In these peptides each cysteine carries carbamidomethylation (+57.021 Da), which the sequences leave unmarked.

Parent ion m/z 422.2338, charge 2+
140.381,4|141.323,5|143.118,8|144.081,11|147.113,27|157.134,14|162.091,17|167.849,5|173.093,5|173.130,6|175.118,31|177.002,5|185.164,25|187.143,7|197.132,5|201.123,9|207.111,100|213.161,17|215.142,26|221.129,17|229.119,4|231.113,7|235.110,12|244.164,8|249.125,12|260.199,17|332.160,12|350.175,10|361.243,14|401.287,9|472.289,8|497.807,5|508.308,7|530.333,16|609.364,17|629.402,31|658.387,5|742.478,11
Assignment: SFTFTLK
Estimated probability: 0.99
Formula: C41H62N8O11 | Theoretical neutral mass: 842.4538 Da | From protein: Large ribosomal subunit protein uL11 (rplK, P9WHE5) | Protein positions: 67-73 | Measured neutral mass: 842.453 Da
Ion assignments:
140.381,4 none|141.323,5 none|143.118,8 none|144.081,11 none|147.113,27 y1|157.134,14 none|162.091,17 none|167.849,5 none|173.093,5 none|173.130,6 none|175.118,31 none|177.002,5 none|185.164,25 none|187.143,7 none|197.132,5 none|201.123,9 none|207.111,100 a2|213.161,17 none|215.142,26 none|221.129,17 none|229.119,4 none|231.113,7 none|235.110,12 b2|244.164,8 none|249.125,12 none|260.199,17 y2|332.160,12 int TFT-H2O|350.175,10 int TFT|361.243,14 y3|401.287,9 none|472.289,8 none|497.807,5 none|508.308,7 y4|530.333,16 none|609.364,17 y5|629.402,31 none|658.387,5 none|742.478,11 none

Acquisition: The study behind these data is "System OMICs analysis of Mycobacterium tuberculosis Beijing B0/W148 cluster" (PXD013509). The sample derives from Mycobacterium tuberculosis. Cleavage enzyme: trypsin. Spectra from Q Exactive.